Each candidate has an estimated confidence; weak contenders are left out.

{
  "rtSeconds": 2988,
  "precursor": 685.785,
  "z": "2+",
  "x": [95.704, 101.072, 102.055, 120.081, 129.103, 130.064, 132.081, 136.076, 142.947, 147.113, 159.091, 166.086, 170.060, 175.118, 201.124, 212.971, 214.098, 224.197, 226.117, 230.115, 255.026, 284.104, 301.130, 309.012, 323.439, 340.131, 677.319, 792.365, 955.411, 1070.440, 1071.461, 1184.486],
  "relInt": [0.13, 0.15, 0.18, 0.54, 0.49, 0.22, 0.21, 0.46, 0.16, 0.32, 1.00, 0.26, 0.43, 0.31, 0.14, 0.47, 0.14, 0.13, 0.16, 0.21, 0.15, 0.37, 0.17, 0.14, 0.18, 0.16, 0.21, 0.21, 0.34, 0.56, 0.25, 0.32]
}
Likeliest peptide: WNDYDRPEEF
Assignment confidence: near certain
Chemical formula: C62H79N15O21 | Theoretical neutral mass: 1369.5575 Da | Share of listed intensity explained: 48% | Cleavages seen: 5 of 9 | Protein match: Acyl-coenzyme A synthetase ACSM1, mitochondrial (ACSM1, Q9BEA2) | Taxon: Bos taurus | Precursor neutral mass: 1369.555 Da
Fragment ions:
166.086,y1
677.319,y5
955.411,y7
1070.440,y8
1184.486,y9
301.130,b2
284.104,b2-NH3
102.055,E immonium
120.081,F immonium
136.076,Y immonium
159.091,W immonium

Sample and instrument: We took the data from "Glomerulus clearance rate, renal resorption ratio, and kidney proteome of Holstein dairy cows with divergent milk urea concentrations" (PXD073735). The sample analysed here came from Bos taurus. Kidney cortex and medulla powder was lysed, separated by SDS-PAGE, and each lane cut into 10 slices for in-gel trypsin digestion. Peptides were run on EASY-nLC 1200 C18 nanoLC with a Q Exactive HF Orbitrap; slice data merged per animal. Sample conditions: strain: German Holstein; material: kidney cortex and medulla; medium: total mixed ration, 15% crude protein. Digestion enzyme: trypsin. MS/MS acquired on Q Exactive HF.